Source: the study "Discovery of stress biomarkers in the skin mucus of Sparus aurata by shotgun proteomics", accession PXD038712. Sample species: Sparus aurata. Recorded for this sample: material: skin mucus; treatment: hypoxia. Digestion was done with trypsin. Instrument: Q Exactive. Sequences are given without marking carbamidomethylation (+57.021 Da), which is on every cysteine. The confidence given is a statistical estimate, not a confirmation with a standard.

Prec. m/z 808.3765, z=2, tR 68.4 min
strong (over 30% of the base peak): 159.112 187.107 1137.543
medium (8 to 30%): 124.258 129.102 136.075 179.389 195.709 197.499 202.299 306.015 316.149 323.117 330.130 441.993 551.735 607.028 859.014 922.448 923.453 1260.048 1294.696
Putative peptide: SVEYSQTTMEEALK - 90%
Modified residues: none | Error: -3.9 ppm | Bond coverage: 4 of 13 | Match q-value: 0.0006 | Protein's organism: Sparus aurata | Measured neutral mass: 1614.738 Da
Marked peaks: 129.10 y1-H2O+, 136.08 imm(Y), 159.11 a2+, 187.11 b2+, 316.15 b3+, 330.13 int. EEA, 922.45 y8+, 923.45 y8+ iso1, 1137.54 y10+